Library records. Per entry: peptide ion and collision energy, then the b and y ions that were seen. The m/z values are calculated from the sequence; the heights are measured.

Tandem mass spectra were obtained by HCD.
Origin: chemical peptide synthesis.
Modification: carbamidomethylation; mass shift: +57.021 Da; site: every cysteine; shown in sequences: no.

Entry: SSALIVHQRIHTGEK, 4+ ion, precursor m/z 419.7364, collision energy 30
147.113 16 y1
175.071 20 b2
246.108 3 b3
276.155 2 y2
333.177 8 y3
369.200 9 y9 3+
402.223 12 y10 3+
420.738 8 y7 2+
434.225 12 y4
439.918 19 y11 3+
477.612 26 y12 3+
484.767 14 y8 2+
501.291 16 y13 3+
530.302 11 y14 3+
553.297 60 y9 2+
571.283 4 y5
602.831 100 y10 2+
659.373 87 y11 2+
672.381 2 b12 2+
715.915 28 y12 2+
751.434 4 y13 2+
840.469 2 y7
968.527 4 y8
1105.586 2 y9

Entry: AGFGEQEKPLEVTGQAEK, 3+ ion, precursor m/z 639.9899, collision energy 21
129.066 4 b2
147.113 7 y1
276.134 11 b3
317.164 7 y6 2+
333.156 7 b4
347.193 2 y3
366.698 10 y7 2+
431.219 3 y8 2+
462.198 12 b5
472.727 4 b9 2+
475.251 2 y4
529.269 10 b10 2+
532.273 27 y5
536.288 27 y10 2+
590.257 7 b6
593.791 22 b11 2+
600.335 12 y11 2+
633.320 53 y6
643.325 28 b12 2+
664.856 17 y12 2+
693.849 15 b13 2+
719.299 10 b7
728.886 27 y13 2+
732.389 27 y7
793.407 22 y14 2+
821.907 100 b16 2+
821.918 100 y15 2+
847.394 9 b8
861.431 16 y8
895.452 17 y16 2+
923.963 10 y17 2+
1057.531 4 b10
1071.568 7 y10
1186.574 5 b11

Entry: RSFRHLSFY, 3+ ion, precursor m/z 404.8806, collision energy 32
182.081 75 y1
244.140 1 b2
274.159 11 b4 2+
329.150 10 y2
342.688 51 b5 2+
391.209 6 b3
399.230 28 b6 2+
442.746 100 b7 2+
516.280 14 b8 2+
547.310 11 b4
684.369 1 b5
797.453 2 b6
884.485 1 b7

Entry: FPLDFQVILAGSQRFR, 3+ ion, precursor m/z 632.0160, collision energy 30
175.119 7 y1
245.128 17 b2
467.764 3 y8 2+
473.239 8 b4
524.307 7 y9 2+
573.841 10 y10 2+
637.870 17 y11 2+
711.404 35 y12 2+
768.918 100 y13 2+
825.460 98 y14 2+
873.986 33 y15 2+

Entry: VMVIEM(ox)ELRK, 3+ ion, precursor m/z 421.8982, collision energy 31
147.113 16 y1
231.116 76 b2
303.214 9 y2
330.185 2 b3
346.692 6 y5 2+
411.213 36 y6 2+
416.298 20 y3
467.755 68 y7 2+
517.289 52 y8 2+
545.341 22 y4
582.809 28 y9 2+
692.376 37 y5
821.419 100 y6
934.503 46 y7
1033.571 3 y8

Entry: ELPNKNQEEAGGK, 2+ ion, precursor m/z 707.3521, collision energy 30
147.113 1 y1
204.134 3 y2
243.134 4 b2
261.156 6 y3
332.193 6 y4
461.235 2 y5
480.741 3 y9 2+
537.762 4 y10 2+
577.278 4 b10 2+
586.289 100 y11 2+
590.278 2 y6
642.831 8 y12 2+
718.337 2 y7
832.380 10 y8
953.469 1 b8
960.474 5 y9
1074.517 4 y10
1082.511 1 b9
1153.548 1 b10
1171.570 14 y11

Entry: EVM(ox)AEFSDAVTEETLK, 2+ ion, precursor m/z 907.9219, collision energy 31
147.113 17 y1
229.118 12 b2
361.245 15 y3
376.154 30 b3
490.287 13 y4
576.233 10 b5
720.377 50 y6
819.446 17 y7
890.483 42 y8
1005.510 33 y9
1092.542 100 y10
1239.610 86 y11
1368.653 18 y12
1439.690 28 y13

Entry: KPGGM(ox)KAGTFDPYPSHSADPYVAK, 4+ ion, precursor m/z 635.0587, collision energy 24
147.113 13 y1
218.150 9 y2
372.197 7 b8 2+
487.233 7 b5
494.248 15 y9 2+
496.255 12 b10 2+
553.769 95 b11 2+
563.268 18 b16 3+
577.334 63 y5
586.291 38 y11 2+
592.279 24 b17 3+
598.949 11 y16 3+
602.295 15 b12 2+
615.958 17 b18 3+
654.300 83 b19 3+
683.827 10 b13 2+
684.334 18 y19 3+
716.349 100 y13 2+
732.353 8 b14 2+
733.346 6 y20 3+
741.005 16 b21 3+
743.387 9 b8
752.353 6 y21 3+
771.360 19 y22 3+
773.862 8 y14 2+
774.028 13 b22 3+
775.869 18 b15 2+
797.707 10 b23 3+
803.711 37 y23 3+
844.398 8 b16 2+
847.396 8 y15 2+
850.430 28 y8
926.431 6 y17 2+
987.489 9 y9
1171.574 7 y11

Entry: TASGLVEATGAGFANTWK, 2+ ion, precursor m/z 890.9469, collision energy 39
147.113 39 y1
173.092 100 b2
317.146 51 b4
333.192 88 y2
430.230 52 b5
434.240 60 y3
529.298 6 b6
548.283 73 y4
619.320 67 y5
658.341 5 b7
766.388 22 y6
823.410 39 y7
894.447 19 y8
951.468 37 y9
1052.516 20 y10
1123.553 22 y11
1252.596 15 y12
1351.664 7 y13